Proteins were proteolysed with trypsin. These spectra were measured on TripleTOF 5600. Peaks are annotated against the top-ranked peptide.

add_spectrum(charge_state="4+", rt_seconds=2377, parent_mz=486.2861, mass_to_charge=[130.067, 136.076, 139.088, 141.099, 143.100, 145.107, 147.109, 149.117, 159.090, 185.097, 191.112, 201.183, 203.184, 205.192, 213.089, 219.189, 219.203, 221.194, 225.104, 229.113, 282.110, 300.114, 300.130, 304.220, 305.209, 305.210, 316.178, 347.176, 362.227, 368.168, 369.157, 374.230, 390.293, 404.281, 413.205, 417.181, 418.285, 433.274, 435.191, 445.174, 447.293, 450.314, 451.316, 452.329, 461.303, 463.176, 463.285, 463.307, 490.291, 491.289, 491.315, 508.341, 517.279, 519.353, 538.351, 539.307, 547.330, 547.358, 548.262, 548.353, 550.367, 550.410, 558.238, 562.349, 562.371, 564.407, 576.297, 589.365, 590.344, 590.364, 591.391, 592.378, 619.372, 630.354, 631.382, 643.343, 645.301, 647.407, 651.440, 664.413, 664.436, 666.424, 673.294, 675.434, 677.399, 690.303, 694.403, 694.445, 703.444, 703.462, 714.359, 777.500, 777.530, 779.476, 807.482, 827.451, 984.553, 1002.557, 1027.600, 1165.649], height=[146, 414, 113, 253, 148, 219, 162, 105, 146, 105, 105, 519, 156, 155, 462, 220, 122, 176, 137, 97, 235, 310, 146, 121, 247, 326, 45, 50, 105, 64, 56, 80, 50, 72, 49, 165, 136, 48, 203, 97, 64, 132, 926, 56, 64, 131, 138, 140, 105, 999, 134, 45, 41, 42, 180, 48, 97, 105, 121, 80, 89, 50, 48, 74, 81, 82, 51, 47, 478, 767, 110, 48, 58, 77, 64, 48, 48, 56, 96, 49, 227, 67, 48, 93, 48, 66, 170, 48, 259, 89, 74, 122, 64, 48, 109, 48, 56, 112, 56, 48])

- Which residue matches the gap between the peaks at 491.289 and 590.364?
  Gap 99.075: valine (V), residue mass 99.068.

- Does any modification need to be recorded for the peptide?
  Yes, the peptide bears an iTRAQ 8-plex tag on the N-terminus and an iTRAQ 8-plex tag on K11.

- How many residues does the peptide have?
  A total of 11 residues.

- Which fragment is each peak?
  451.316 → y1
664.436 → y3
777.500 → y4
1027.600 → y6
491.289 → b1
590.364 → b2
703.444 → b3
1002.557 → b6
647.407 → y3-NH3
984.553 → b6-H2O
562.371 → a2
413.205 → internal LPDS
690.303 → internal PDSYLN
136.076 → imm. Y
159.090 → imm. W
305.210 → cleaved tag

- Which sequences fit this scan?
  1. (+304.21)-WVLPDSYLNVK(+304.21) 0.99

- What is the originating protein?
  MORF/ORRM1/DAG-like MORF domain-containing protein (Ahy_B04g069117, A0A444ZBR6), residues 172 to 182; the same sequence is also encoded elsewhere (other genes: 2).

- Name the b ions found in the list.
  b1, b2, b3 and b6.

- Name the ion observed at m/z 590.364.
  The peak at m/z 590.364 is assigned to b2, which represents the first 2 residues (WV), charge 1+.